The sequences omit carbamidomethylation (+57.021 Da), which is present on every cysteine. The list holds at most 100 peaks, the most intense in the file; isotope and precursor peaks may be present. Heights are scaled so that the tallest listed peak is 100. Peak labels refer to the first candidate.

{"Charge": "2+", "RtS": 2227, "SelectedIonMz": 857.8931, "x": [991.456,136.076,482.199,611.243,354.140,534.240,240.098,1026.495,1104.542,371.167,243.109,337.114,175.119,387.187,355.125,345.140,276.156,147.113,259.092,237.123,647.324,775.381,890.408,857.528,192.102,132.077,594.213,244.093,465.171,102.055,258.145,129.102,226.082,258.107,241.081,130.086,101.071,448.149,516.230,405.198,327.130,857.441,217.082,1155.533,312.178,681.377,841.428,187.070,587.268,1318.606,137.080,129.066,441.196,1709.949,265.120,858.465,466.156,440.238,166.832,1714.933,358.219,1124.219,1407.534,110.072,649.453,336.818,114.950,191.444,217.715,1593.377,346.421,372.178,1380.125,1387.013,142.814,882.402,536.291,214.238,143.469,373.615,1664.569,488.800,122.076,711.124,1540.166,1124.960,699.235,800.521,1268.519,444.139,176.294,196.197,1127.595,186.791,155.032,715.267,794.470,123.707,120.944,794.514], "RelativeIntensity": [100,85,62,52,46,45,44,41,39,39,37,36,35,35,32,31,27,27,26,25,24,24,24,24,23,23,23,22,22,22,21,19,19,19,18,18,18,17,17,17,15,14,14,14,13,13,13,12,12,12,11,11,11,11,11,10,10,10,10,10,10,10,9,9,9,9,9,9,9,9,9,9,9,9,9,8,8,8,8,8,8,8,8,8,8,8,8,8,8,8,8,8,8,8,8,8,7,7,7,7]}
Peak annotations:
147.11	y1 +K
276.16	y2 +E
405.20	y3 +E
534.24	y4 +E
647.32	y5 +L
775.38	y6 +Q
890.41	y7 +D
991.46	y8 +T
1104.54	y9 +I
240.10	b2 +(-17.03)-QQ
354.14	b3 +N
482.20	b4 +Q
611.24	b5 +E
129.10	y1-18
130.09	y1-17
258.15	y2-18
387.19	y3-18
516.23	y4-18
337.11	b3-17
465.17	b4-17
594.21	b5-17
327.13	int. TDQ-18
345.14	int. TDQ
371.17	int. QNQ
372.18	int. LEE
101.07	Imm-Q
102.06	Imm-E
Potential peptides:
1. (-17.03)-QQNQEITDQLEEEK: 99%
Mass error: +1.3 ppm
Explained intensity: 46%
Source protein: Golgin subfamily A member 2 (GOLGA2, Q08379)
Location: 189-202
Taxon: Homo sapiens
Neutral mass: 1713.772 Da

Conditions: The analysed material came from Homo sapiens. Experimental condition: clinical group: histologically normal; time: adult; material: adrenal gland; extract: basic reversed-phase peptide fractionation; method: basic reversed-phase fractionation, LTQ Orbitrap Velos; fraction: 34. Digestion was done with trypsin. Fragmentation type: HCD.